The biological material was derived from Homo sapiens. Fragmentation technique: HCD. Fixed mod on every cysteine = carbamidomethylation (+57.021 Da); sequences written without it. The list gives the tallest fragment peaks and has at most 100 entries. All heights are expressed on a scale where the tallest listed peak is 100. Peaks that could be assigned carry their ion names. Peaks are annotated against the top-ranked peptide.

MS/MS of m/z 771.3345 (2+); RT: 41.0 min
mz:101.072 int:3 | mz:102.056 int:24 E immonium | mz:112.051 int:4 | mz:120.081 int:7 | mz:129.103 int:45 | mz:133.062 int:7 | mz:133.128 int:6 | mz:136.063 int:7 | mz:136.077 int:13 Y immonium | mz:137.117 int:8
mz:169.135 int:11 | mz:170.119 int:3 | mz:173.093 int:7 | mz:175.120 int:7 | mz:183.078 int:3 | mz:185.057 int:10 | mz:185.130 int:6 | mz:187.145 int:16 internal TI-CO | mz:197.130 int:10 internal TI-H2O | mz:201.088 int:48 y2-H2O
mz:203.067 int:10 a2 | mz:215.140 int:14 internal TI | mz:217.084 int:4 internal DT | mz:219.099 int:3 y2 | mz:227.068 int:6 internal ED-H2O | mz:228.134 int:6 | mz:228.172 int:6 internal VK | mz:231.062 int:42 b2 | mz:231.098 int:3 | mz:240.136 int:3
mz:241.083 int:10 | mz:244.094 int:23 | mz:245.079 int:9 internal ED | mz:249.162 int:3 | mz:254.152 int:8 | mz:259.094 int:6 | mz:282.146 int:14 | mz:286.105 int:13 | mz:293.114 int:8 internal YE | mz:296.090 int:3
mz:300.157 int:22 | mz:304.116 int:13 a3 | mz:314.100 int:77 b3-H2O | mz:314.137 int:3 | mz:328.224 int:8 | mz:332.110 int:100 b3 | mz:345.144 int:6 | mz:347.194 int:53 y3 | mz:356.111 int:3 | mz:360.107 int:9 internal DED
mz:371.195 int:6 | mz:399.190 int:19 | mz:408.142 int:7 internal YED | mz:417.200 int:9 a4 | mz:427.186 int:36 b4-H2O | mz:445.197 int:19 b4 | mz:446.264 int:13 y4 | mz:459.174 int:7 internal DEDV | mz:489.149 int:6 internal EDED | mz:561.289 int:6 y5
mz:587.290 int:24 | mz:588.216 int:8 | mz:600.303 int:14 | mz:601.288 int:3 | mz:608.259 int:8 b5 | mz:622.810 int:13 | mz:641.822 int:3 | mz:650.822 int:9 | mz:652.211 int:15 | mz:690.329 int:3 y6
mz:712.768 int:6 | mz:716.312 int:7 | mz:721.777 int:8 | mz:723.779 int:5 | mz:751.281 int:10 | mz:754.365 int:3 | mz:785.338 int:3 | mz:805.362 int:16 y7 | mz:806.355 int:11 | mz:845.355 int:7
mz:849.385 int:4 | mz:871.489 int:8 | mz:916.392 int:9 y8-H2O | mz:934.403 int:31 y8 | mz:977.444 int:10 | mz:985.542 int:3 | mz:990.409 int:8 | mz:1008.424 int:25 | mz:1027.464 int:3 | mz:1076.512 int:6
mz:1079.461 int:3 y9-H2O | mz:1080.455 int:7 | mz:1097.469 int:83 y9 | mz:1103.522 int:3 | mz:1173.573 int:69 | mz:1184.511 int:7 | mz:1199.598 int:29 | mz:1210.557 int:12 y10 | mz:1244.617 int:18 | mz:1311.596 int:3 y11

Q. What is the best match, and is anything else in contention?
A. DDTIYEDEDVKEA [confident]